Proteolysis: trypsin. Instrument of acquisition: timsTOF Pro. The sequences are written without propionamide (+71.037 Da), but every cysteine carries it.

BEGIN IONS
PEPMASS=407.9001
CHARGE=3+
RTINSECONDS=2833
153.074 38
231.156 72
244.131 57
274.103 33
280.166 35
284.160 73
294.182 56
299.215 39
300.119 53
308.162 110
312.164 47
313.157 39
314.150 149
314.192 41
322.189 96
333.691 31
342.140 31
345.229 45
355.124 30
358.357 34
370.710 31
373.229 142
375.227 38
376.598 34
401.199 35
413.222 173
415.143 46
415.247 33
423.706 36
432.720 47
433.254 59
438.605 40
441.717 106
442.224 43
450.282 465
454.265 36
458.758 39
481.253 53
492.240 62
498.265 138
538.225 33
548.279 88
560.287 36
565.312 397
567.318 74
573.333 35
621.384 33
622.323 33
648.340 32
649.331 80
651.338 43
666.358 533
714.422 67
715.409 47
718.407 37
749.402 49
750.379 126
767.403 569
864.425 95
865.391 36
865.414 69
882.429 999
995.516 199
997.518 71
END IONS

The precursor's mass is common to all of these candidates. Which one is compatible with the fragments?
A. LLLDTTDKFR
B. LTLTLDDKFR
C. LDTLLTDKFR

Choice A, LLLDTTDKFR. Matches among the b and y ions: 9 for A, 3 for B and 4 for C.

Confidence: near certain
What each peak is:
ion	m/z
y2	322.189
y3	450.282
y4	565.312
y5	666.358
y6	767.403
y7	882.429
y7²⁺	441.717
y8	995.516
y8²⁺	498.265
y3-NH3	433.254
y4-NH3	548.279
y5-H2O	648.340
y5-NH3	649.331
y6-H2O	749.402
y6-NH3	750.379
y7-H2O	864.425
y7-NH3	865.414
y7-H2O²⁺	432.720
DK internal	244.131